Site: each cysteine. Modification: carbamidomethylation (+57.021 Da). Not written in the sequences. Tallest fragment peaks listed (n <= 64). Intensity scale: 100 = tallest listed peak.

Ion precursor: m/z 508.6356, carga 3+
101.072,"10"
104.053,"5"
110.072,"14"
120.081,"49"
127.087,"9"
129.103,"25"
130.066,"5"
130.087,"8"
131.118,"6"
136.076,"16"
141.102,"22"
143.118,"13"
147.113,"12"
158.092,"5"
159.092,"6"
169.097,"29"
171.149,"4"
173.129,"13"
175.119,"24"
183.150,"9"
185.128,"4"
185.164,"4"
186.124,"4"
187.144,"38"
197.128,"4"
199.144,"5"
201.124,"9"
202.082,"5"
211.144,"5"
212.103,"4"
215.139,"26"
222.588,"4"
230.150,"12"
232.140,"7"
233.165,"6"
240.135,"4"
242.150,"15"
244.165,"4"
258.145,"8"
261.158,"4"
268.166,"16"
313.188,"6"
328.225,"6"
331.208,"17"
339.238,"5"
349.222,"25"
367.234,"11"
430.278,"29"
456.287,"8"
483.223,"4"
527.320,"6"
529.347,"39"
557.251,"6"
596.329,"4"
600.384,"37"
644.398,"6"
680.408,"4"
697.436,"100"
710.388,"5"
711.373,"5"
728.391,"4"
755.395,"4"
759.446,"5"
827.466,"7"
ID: TLLQASNVPAVVVGR, probability 99%
Monoisotopic mass: 1522.8831 Da
Precursor error: +1.2 ppm
Matched intensity: 64%
Residues whose order the peaks leave open: T1-L2, S6-N7
Peaks accounted for: 697.44 is y7; 529.35 is y5; 187.14 is a2; 600.38 is y6; 430.28 is y4; 169.10 is internal PA; 215.14 is b2; 349.22 is y7^2; 175.12 is y1; 141.10 is internal PA-CO; 331.21 is y3; 268.17 is internal VPA; 242.15 is internal LQ; 367.23 is internal VPAV; 101.07 is imm Q; 456.29 is b4; 232.14 is y2; 827.47 is b8; 527.32 is b5; 328.23 is b3; 313.19 is internal LQA; 158.09 is y1-NH3; 202.08 is internal SN; 710.39 is b7-H2O; 199.14 is internal VV; 711.37 is b7-NH3; 197.13 is b2-H2O; 171.15 is internal VV-CO; 728.39 is b7; 680.41 is y7-NH3

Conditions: The sample derives from Homo sapiens. Sample conditions: material: liver tissue; method: LC-MS/MS, Q Exactive HF. The method of fragmentation was HCD.